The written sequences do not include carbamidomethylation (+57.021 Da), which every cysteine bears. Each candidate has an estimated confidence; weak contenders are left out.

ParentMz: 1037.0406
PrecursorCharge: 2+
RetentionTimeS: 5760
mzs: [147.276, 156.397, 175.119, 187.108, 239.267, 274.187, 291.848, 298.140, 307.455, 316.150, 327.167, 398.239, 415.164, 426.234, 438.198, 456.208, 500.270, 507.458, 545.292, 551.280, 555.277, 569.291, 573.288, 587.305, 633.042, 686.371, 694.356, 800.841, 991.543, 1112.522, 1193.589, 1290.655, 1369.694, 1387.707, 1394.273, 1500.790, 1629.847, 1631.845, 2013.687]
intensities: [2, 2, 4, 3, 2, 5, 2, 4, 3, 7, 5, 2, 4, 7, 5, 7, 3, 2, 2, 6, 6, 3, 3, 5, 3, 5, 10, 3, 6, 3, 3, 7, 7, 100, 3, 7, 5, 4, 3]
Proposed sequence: TGVSVEIPPSDSSSETVILR
Estimated confidence: 90%
Mods: none | Precursor mass error: +1.4 ppm | Matched intensity: 73% | Bonds covered: 7 of 19 | Order not fixed by the main ion series: T1-V5, S10-D11, S12-L19
Annotation:
y1: 175.119
VS internal: 187.108
SVE-H2O internal: 298.140
SVE internal: 316.150
b4-H2O: 327.167
b5-H2O: 426.234
a6: 545.292
b6-H2O: 555.277
b6: 573.288
b7: 686.371
y13^2: 694.356
y9: 991.543
y11: 1193.589
y12: 1290.655
y13-H2O: 1369.694
y13: 1387.707
y14: 1500.790
y15: 1629.847

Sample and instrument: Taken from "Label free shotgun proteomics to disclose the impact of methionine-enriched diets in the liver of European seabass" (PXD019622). The material is from Dicentrarchus labrax. Recorded for this sample: material: liver; time: 85 days of feeding. Enzyme used for proteolysis: trypsin. Acquisition was done on Q Exactive.